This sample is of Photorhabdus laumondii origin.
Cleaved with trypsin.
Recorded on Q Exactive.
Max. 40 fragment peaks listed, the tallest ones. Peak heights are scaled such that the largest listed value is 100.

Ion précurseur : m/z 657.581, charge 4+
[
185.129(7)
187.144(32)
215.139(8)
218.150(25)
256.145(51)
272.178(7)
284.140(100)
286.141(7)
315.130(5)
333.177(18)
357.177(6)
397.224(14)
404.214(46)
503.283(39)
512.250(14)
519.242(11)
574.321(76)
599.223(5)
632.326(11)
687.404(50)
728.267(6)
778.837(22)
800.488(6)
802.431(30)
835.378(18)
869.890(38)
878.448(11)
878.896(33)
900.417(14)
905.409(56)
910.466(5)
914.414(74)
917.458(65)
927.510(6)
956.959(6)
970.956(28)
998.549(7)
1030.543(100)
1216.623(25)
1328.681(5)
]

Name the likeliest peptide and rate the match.
#1 GSMDAHEVDSLREEISAILAVADAK [very strong, 99%]

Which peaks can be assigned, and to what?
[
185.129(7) [internal AI]
187.144(32) [unassigned]
215.139(8) [unassigned]
218.150(25) [y2]
256.145(51) [unassigned]
272.178(7) [unassigned]
284.140(100) [unassigned]
286.141(7) [internal VAD]
315.130(5) [unassigned]
333.177(18) [y3]
357.177(6) [internal AVAD]
397.224(14) [unassigned]
404.214(46) [y4]
503.283(39) [y5]
512.250(14) [unassigned]
519.242(11) [unassigned]
574.321(76) [y6]
599.223(5) [b6]
632.326(11) [unassigned]
687.404(50) [y7]
728.267(6) [b7]
778.837(22) [b14 2+]
800.488(6) [y8]
802.431(30) [unassigned]
835.378(18) [b15 2+]
869.890(38) [b16-H2O 2+]
878.448(11) [unassigned]
878.896(33) [b16 2+]
900.417(14) [unassigned]
905.409(56) [b17-H2O 2+]
910.466(5) [unassigned]
914.414(74) [b17 2+]
917.458(65) [unassigned]
927.510(6) [unassigned]
956.959(6) [unassigned]
970.956(28) [b18 2+]
998.549(7) [unassigned]
1030.543(100) [unassigned]
1216.623(25) [unassigned]
1328.681(5) [unassigned]
]

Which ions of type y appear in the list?
y2, y3, y4, y5, y6, y7 and y8.

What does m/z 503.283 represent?
m/z: 503.283 | Ion: y5 | Description: the last 5 residues (VADAK), charge 1+

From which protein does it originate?
Protease SohB (sohB, A0A6L9JRQ3), residues 109 to 133.